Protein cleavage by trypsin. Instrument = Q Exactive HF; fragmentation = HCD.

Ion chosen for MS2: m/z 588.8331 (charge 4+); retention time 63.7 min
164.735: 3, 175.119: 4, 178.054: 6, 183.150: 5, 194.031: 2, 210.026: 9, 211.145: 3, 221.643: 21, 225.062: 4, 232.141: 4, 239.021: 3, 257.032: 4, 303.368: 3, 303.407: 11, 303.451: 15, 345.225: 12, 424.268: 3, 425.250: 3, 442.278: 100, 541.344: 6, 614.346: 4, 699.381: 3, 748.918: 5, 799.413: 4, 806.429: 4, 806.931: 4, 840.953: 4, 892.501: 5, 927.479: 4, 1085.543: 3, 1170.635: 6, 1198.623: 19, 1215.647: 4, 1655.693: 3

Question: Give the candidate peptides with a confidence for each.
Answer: VSVREPMQTGIKAVDSLVPIGR
Conf.: 99%

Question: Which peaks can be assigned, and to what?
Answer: [(175.119, "y1"), (183.150, "internal PI-CO"), (211.145, "internal PI"), (221.643, "b4^2"), (232.141, "y2"), (345.225, "y3"), (424.268, "b4-H2O"), (425.250, "b4-NH3"), (442.278, "b4"), (541.344, "y5"), (699.381, "b13^2"), (748.918, "b14^2"), (799.413, "b7"), (806.429, "b15^2"), (806.931, "b15^2 iso1"), (840.953, "b16-H2O^2"), (927.479, "b8"), (1085.543, "b10"), (1170.635, "a11"), (1198.623, "b11")]

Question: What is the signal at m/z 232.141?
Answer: m/z 232.141 represents y2, namely the last 2 residues (GR), charge 1+.

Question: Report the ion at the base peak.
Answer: Ion: b4. m/z: 442.278. Corresponds to the first 4 residues (VSVR), charge 1+.

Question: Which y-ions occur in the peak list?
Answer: y1, y2, y3 and y5.

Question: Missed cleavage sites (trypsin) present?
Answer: n = 2; after R4 and K12.